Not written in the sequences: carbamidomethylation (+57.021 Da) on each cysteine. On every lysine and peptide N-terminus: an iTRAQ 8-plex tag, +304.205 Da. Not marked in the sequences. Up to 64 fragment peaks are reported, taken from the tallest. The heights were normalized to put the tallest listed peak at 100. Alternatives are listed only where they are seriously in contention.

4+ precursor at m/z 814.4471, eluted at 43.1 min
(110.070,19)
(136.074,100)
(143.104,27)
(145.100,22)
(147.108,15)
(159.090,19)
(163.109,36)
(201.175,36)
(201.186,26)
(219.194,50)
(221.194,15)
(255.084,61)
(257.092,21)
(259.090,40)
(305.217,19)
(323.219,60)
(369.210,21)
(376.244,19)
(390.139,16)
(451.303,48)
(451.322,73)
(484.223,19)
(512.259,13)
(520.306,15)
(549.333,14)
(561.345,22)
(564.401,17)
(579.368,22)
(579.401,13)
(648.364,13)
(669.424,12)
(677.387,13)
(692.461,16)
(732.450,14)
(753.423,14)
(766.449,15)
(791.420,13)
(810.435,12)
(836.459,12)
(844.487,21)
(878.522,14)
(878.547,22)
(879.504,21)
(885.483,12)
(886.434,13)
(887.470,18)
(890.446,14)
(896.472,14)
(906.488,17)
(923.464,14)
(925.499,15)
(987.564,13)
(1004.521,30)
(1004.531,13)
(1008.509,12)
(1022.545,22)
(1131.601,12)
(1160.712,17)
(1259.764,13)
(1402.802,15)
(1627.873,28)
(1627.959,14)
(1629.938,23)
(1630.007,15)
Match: AANSTSSVFVTPTPGMPVSQIWIQK (prob. 90%)
Modifications: only the fixed ones
Elemental formula: C133[13C]14H236N36[15N]2O42S
Calculated mass: 3253.7630 Da
Precursor mass error: -1.2 ppm
Matched intensity: 18%
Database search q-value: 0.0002
Neutral mass: 3253.759 Da
Annotated peaks:
(110.070,19) [n/a]
(136.074,100) [n/a]
(143.104,27) [n/a]
(145.100,22) [n/a]
(147.108,15) [n/a]
(159.090,19) [immonium W]
(163.109,36) [n/a]
(201.175,36) [n/a]
(201.186,26) [n/a]
(219.194,50) [n/a]
(221.194,15) [n/a]
(255.084,61) [n/a]
(257.092,21) [n/a]
(259.090,40) [n/a]
(305.217,19) [n/a]
(323.219,60) [n/a]
(369.210,21) [n/a]
(376.244,19) [b1]
(390.139,16) [n/a]
(451.303,48) [n/a]
(451.322,73) [y1]
(484.223,19) [n/a]
(512.259,13) [n/a]
(520.306,15) [n/a]
(549.333,14) [n/a]
(561.345,22) [n/a]
(564.401,17) [n/a]
(579.368,22) [y2]
(579.401,13) [n/a]
(648.364,13) [b4]
(669.424,12) [n/a]
(677.387,13) [n/a]
(692.461,16) [y3]
(732.450,14) [n/a]
(753.423,14) [n/a]
(766.449,15) [n/a]
(791.420,13) [n/a]
(810.435,12) [n/a]
(836.459,12) [n/a]
(844.487,21) [y12²⁺]
(878.522,14) [n/a]
(878.547,22) [y4]
(879.504,21) [n/a]
(885.483,12) [n/a]
(886.434,13) [n/a]
(887.470,18) [n/a]
(890.446,14) [n/a]
(896.472,14) [n/a]
(906.488,17) [n/a]
(923.464,14) [b7]
(925.499,15) [n/a]
(987.564,13) [n/a]
(1004.521,30) [n/a]
(1004.531,13) [b8-H2O]
(1008.509,12) [n/a]
(1022.545,22) [b8]
(1131.601,12) [n/a]
(1160.712,17) [n/a]
(1259.764,13) [n/a]
(1402.802,15) [n/a]
(1627.873,28) [n/a]
(1627.959,14) [n/a]
(1629.938,23) [n/a]
(1630.007,15) [n/a]

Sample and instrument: The sample originates from Arachis hypogaea. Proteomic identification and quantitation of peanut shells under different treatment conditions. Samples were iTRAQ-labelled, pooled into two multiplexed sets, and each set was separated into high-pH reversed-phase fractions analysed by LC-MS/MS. Sample conditions: run type: fraction series; material: shell; extract: high-pH reversed-phase peptide fraction; itraq channels: mixed treatment conditions. Proteins were proteolysed with trypsin. The instrument was TripleTOF 5600.